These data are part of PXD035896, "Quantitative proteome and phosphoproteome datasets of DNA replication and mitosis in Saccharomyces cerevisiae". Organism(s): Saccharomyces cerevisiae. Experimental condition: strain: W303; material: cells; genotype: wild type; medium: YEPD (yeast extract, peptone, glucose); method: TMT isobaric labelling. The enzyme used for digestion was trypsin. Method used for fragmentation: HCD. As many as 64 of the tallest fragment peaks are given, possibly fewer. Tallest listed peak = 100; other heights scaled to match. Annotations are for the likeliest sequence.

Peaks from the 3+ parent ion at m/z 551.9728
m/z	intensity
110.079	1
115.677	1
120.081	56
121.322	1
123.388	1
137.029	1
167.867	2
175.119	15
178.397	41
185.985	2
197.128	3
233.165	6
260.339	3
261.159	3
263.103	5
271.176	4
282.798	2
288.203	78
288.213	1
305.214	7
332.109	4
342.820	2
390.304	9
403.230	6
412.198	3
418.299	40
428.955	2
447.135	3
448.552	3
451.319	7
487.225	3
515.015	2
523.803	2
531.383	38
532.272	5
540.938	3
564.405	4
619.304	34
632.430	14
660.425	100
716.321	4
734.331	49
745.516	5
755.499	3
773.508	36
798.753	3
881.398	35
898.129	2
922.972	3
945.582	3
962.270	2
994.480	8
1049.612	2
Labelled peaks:
  120.081 F immonium
  175.119 y1+
  233.165 internal LF-CO
  261.159 internal LF
  263.103 internal FD
  271.176 y2-NH3+
  288.203 y2+
  305.214 whole tag
  332.109 internal DSE
  390.304 a1+
  403.230 y3+
  418.299 b1+
  447.135 internal DSED
  531.383 b2+
  532.272 y4+
  619.304 y5+
  632.430 a3+
  660.425 b3+
  716.321 y6-H2O+
  734.331 y6+
  745.516 a4+
  755.499 b4-H2O+
  773.508 b4+
  881.398 y7+
  994.480 y8+
Candidate peptides:
1) (tmtpro)-LLELFDSEDIR, probability 0.99
PTMs: a TMTpro tag on the N-terminus
Calculated mass: 1652.8946 Da
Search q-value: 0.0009
Protein match: Serine/threonine-protein phosphatase 2A 56 kDa regulatory subunit delta isoform (RTS1, P38903)
Protein positions: 416-426
Order not fixed by the main ion series: none